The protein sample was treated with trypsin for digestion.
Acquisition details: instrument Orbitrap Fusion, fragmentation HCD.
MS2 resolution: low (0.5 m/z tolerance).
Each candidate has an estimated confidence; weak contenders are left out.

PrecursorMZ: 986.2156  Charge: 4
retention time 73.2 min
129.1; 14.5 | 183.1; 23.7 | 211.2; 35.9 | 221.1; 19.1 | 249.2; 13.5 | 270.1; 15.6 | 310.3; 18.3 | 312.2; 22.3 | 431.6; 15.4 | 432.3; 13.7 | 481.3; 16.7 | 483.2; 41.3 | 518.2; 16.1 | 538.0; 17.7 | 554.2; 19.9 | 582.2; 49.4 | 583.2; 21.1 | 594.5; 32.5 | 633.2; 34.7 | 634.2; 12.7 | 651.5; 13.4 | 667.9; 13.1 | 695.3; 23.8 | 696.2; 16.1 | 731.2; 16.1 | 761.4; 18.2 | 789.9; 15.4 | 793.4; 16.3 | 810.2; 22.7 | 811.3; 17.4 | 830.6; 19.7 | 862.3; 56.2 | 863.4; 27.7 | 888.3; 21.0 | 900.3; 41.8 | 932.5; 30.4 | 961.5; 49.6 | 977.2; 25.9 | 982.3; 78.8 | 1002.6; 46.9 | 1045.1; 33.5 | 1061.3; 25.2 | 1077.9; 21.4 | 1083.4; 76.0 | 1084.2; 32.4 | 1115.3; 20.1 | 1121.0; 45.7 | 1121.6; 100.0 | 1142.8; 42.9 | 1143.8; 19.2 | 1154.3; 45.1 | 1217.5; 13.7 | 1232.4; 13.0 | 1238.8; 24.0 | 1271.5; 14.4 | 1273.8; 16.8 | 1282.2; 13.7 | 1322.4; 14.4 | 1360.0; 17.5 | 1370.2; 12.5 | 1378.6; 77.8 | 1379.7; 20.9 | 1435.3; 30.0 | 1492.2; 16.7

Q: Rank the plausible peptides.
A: TDEHVIDQGDDGDNFYVIERGTYDILVTKDNQTR (confidence 0.99)

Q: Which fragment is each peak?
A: 481.3 [y8++], 483.2 [b4+], 518.2 [y4+], 538.0 [y9++], 554.2 [a5+], 582.2 [b5+], 583.2 [b5+ isotope], 594.5 [y10++], 633.2 [y5+], 634.2 [y5+ isotope], 695.3 [b6+], 761.4 [y6+], 810.2 [b7+], 862.3 [y7+], 863.4 [y7+ isotope], 961.5 [y8+], 1002.6 [y17-H2O++ or y26+++], 1045.1 [y27+++], 1061.3 [y18++ or b28+++], 1083.4 [y28+++], 1121.0 [y29+++], 1142.8 [y19++]

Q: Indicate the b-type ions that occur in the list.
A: b4, b5, b6 and b7.

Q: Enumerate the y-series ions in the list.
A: y4, y5, y6, y7, y8, y9, y10, y19, y27, y28 and y29.